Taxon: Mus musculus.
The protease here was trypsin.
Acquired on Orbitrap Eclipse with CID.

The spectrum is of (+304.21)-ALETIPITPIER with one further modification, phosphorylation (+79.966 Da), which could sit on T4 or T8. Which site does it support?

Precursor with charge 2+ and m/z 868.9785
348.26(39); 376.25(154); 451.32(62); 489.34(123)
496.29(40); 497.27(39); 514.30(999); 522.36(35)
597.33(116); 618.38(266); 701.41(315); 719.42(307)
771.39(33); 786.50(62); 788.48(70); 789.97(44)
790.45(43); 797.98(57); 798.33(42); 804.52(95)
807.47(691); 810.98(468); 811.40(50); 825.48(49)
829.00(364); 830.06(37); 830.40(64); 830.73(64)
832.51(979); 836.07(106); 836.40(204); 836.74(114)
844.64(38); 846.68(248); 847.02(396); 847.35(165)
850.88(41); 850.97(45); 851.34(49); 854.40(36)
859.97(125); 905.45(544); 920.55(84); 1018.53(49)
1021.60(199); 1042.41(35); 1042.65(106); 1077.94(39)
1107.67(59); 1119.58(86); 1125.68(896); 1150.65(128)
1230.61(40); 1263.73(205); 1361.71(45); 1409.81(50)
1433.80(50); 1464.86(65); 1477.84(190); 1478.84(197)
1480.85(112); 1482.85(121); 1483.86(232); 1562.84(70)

The residue carrying it is T8: (+304.21)-ALETIPIT(+79.97)PIER. T8 accounts for b4 at 719.42, b5 at 832.51 and y7 at 905.45, which T4 cannot do.

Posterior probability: 99%
Annotated peaks: {"514.30": "y4", "832.51": "b5", "1125.68": "b8-H3PO4", "807.47": "y7-H3PO4", "905.45": "y7", "701.41": "b4-H2O", "719.42": "b4", "618.38": "b3", "1263.73": "y11-H3PO4", "1021.60": "y9-H3PO4", "376.25": "b1", "1150.65": "y10-H3PO4", "859.97": "precursor-H2O^2", "489.34": "b2", "597.33": "y5-H3PO4", "1042.65": "b7", "804.52": "a5", "1119.58": "y9", "920.55": "y8-H3PO4", "1562.84": "b11", "1464.86": "b11-H3PO4", "1433.80": "b10", "1018.53": "y8", "1361.71": "y11", "496.29": "y4-H2O", "1230.61": "y10-H2O", "348.26": "a1", "497.27": "y4-NH3"}